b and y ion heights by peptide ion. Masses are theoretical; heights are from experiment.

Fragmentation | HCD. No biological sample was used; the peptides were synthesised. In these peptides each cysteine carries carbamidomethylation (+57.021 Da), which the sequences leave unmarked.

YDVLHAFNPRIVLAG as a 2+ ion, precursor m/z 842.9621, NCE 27
147.0764 14 y2
260.1605 36 y3
279.0975 211 b2
378.1660 498 b3
491.2500 100 b4
597.8408 927 y11++
607.3093 63 b10++
628.3090 466 b5
628.4141 29 y6
654.3828 304 y12++
663.8513 94 b11++
699.3461 395 b6
703.9170 362 y13++
713.3855 424 b12++
725.4669 391 y7
761.4304 91 y14++
769.9276 490 b13++
805.4461 479 b14++
839.5098 336 y8
846.4145 160 b7
960.4574 179 b8
986.5782 699 y9
1057.6152 999 y10
1194.6742 658 y11
1307.7583 98 y12
1425.7638 34 b12

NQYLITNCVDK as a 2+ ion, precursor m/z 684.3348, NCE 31
147.1128 40 y1
243.1088 999 b2
262.1397 104 y2
361.2082 59 y3
406.1721 708 b3
425.2104 9 y7++
481.7524 4 y8++
519.2562 131 b4
521.2388 146 y4
563.2841 3 y9++
632.3402 23 b5
635.2817 230 y5
736.3294 797 y6
847.4308 4 b7
849.4135 805 y7
962.4976 692 y8
1125.5609 698 y9

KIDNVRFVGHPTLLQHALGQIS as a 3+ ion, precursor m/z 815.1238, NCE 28
106.0499 47 y1
110.0706 288 imm(H)
219.1339 310 y2
357.2133 73 b3
404.2140 34 y4
517.2980 59 y5
570.3246 281 b5
583.8251 999 b10++
588.3351 48 y6
632.3515 84 b11++
639.3643 145 y12++
682.8753 81 b12++
736.4044 164 y14++
739.4174 202 b13++
795.9594 305 b14++
853.4526 53 y8
859.9886 589 b15++
928.5181 341 b16++
937.5234 44 y17++
964.0367 419 b17++
966.5367 53 y9
972.5625 52 b8
1020.5787 350 b18++
1029.5840 83 b9
1049.0895 291 b19++
1101.5925 127 y20++
1113.1188 514 b20++
1166.6429 398 b10
1277.7212 123 y12

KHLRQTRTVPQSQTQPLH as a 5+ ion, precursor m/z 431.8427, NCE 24
156.0768 719 y1
183.6104 115 y3++
269.1608 159 y2
298.1635 41 y5++
366.2136 999 y3
374.2281 142 b9+++
406.5790 129 b10+++
449.2652 563 b11+++
478.2759 390 b12+++
494.2722 41 y4
520.9621 161 b13+++
554.6447 233 b14+++
560.8385 144 b9++
595.3198 160 y5
609.3649 67 b10++
673.3942 346 b11++
716.9102 146 b12++
780.9395 177 b13++

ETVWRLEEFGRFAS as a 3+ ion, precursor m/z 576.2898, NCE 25
106.0499 64 y1
177.0870 22 y2
231.0975 58 b2
269.1426 47 y5++
330.1660 14 b3
342.6768 111 y6++
393.2189 8 b6++
457.7402 8 b7++
471.7194 7 y8++
480.2565 12 y4
537.2780 279 y5
606.3120 522 y10++
684.3464 335 y6
699.3517 999 y11++
748.8859 560 y12++
799.4097 96 y13++
811.4097 29 b13++
813.3890 272 y7
914.4730 9 b7
942.4316 76 y8
1043.5156 9 b8
1055.5156 24 y9

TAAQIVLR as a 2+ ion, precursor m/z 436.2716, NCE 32
173.0921 611 b2
175.1190 180 y1
244.1292 87 b3
288.2030 103 y2
314.7107 11 y5++
372.1878 36 b4
387.2714 274 y3
500.3555 561 y4
628.4141 444 y5
699.4512 999 y6
770.4883 140 y7

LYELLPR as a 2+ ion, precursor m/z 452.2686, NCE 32
175.1190 47 y1
272.1717 146 y2
277.1547 176 b2
385.2558 118 y3
395.7265 15 y6++
406.1973 67 b3
498.3398 361 y4
519.2813 14 b4
627.3824 999 y5
790.4457 313 y6

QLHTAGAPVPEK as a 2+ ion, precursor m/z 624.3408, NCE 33
147.1128 208 y1
242.1499 10 b2
276.1554 78 y2
373.2082 999 y3
379.2088 122 b3
388.7061 17 b8++
435.2400 9 y9++
472.2766 16 y4
480.2565 13 b4
503.7694 142 y10++
551.2936 57 b5
569.3293 107 y5
608.3151 13 b6
679.3522 159 b7
697.3879 97 y7
768.4250 149 y8
869.4727 218 y9
875.4734 103 b9
1006.5316 161 y10

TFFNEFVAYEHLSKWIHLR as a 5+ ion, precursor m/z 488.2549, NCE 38
175.1190 431 y1
213.1346 178 y3++
249.1234 652 b2
269.6766 59 y4++
288.2030 315 y2
362.7163 55 y5++
396.1918 173 b3
397.2366 174 y9+++
425.2619 999 y3
426.7638 51 y6++
440.2508 67 y10+++
470.2798 113 y7++
494.6053 168 y11+++
510.2347 150 b4
518.2843 218 y12+++
526.8218 161 y8++
538.3460 710 y4
551.3071 22 y13+++
595.3513 479 y9++
639.2773 298 b5
659.8726 226 y10++
724.4253 633 y5
741.4042 197 y11++
776.9228 259 y12++
786.3457 19 b6
826.4570 47 y13++
852.5203 197 y6
939.5523 677 y7
1052.6364 293 y8
1189.6953 69 y9
1318.7379 14 y10

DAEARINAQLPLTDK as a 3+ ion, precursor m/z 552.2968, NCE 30
147.1128 58 y1
187.0713 322 b2
262.1397 74 y2
272.1297 6 b5++
287.1658 242 y5++
316.1139 76 b3
343.7078 22 y6++
363.1874 236 y3
385.6932 34 b7++
387.1510 7 b4
421.2118 123 b8++
476.2715 66 y4
485.2411 32 b9++
541.7831 17 b10++
543.2521 51 b5
573.3243 999 y5
634.8697 65 y11++
656.3362 51 b6
670.3882 425 y12++
686.4083 240 y6
734.9095 793 y13++
770.3792 117 b7
814.4669 43 y7
841.4163 128 b8
885.5040 35 y8
969.4749 296 b9
999.5469 13 y9
1082.5588 71 b10
1112.6310 4 y10

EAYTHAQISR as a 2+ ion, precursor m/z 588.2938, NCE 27
175.1190 411 y1
201.0870 252 b2
262.1510 163 y2
356.1985 483 y6++
364.1503 139 b3
375.2350 148 y3
406.7223 536 y7++
488.2540 862 y8++
503.2936 370 y4
523.7725 411 y9++
574.3307 999 y5
602.2569 143 b5
673.2940 131 b6
711.3896 957 y6
812.4373 682 y7
914.4366 92 b8
975.5007 241 y8

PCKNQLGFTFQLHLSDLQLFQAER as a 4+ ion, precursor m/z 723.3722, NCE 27
175.1190 135 y1
250.6179 16 b4++
252.1323 22 y4++
258.0907 60 b2
304.1616 60 y2
314.6472 16 b5++
325.6665 129 y5++
371.1892 134 b6++
375.1987 273 y3
382.2085 70 y6++
386.1856 27 b3
399.7000 33 b7++
446.2378 26 y7++
473.2342 50 b8++
500.2286 16 b4
503.2572 600 y4
523.7581 44 b9++
524.5978 133 b13+++
562.2925 81 b14+++
591.3031 59 b15+++
597.2922 28 b10++
628.2872 42 b5
629.6454 349 b16+++
650.3256 999 y5
661.3215 45 b11++
667.3401 155 b17+++
710.0263 259 b18+++
717.8635 47 b12++
728.8808 58 y12++
741.3712 37 b6
747.7210 42 b19+++
763.4097 648 y6
785.4229 32 y13++
786.3930 81 b13++
798.3927 34 b7
839.4300 25 b21+++
842.9351 59 b14++
849.4521 48 y14++
878.4660 30 y22+++
886.4510 20 b15++
891.4683 154 y7
922.9863 90 y15++
931.8096 30 y23+++
943.9645 230 b16++
945.4611 86 b8
973.5101 135 y16++
1000.5065 343 b17++
1004.5524 41 y8
1046.5088 19 b9
1047.0443 86 y17++
1064.5359 508 b18++
1075.5551 218 y18++
1119.5793 42 y9
1121.0779 201 b19++
1194.6121 27 b20++
1196.1265 21 y20++
1206.6113 106 y10
1253.1478 16 y21++
1319.6954 55 y11
1434.7198 16 b12
1456.7543 31 y12
1569.8384 17 y13

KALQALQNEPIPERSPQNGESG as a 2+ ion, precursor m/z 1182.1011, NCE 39
163.0713 60 y2
200.1394 212 b2
313.2234 293 b3
441.2820 165 b4
512.3191 265 b5
625.4032 235 b6
652.3721 82 b12++
688.2897 316 y7
753.4617 126 b7
775.3217 116 y8
931.4228 443 y9
1157.5182 999 y11
1367.6550 755 y13

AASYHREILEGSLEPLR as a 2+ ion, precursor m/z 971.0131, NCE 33
175.1190 790 y1
385.2558 999 y3
657.8255 172 b12++
686.3369 171 b6
706.3988 188 y12++
771.4359 658 y7
774.9283 301 y13++
778.8888 202 b14++
827.4152 147 b15++
900.4785 225 y8
928.4636 163 b8
1013.5626 449 y9
1041.5476 213 b9
1126.6466 173 y10
1170.5902 488 b10
1227.6117 189 b11
1255.6892 544 y11
1427.7278 196 b13
1556.7704 910 b14